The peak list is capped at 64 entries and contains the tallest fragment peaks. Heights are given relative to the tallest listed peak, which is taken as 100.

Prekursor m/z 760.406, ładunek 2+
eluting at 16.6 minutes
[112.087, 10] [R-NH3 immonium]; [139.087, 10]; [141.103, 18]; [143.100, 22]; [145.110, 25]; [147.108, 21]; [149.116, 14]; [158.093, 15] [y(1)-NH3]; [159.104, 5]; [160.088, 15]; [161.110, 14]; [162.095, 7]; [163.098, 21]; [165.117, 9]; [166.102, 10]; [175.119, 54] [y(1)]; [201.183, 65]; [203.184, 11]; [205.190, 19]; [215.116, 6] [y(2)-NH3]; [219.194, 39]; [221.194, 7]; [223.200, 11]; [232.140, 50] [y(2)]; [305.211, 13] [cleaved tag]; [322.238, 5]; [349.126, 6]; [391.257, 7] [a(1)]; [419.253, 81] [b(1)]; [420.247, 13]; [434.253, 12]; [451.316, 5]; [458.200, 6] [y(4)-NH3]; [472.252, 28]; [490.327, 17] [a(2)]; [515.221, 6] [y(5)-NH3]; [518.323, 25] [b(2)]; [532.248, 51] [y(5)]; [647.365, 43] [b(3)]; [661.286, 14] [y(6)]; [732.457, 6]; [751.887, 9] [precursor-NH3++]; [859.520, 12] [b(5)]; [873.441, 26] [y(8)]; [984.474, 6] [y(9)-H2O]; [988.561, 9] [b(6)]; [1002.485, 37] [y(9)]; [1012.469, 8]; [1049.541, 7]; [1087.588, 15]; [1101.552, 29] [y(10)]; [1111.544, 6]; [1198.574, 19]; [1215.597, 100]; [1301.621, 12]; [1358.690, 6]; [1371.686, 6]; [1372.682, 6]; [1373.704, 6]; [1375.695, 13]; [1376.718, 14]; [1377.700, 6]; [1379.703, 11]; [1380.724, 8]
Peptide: [+304.2054]-NVEIVEGNEGR - 0.99
Elemental formula: C56[13C]7H106N19[15N]O23
Intensity explained: 44%
Backbone bonds with an ion: 7 of 10
Organism: Acanthochromis polyacanthus
Neutral mass: 1518.797 Da
Order not shown by the fragments: I4-V5, G7-E9

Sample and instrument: Sample source (organism): Acanthochromis polyacanthus. Recorded for this sample: material: whole brain; time: juvenile, 5 weeks old; extract: protein, tryptic peptides, SCX fractionated; mixed channels: control and elevated CO2 (short-term, long-term, inter-generational) for sensitive and tolerant parental phenotypes. Digestion enzyme: trypsin. Instrument: Q Exactive HF.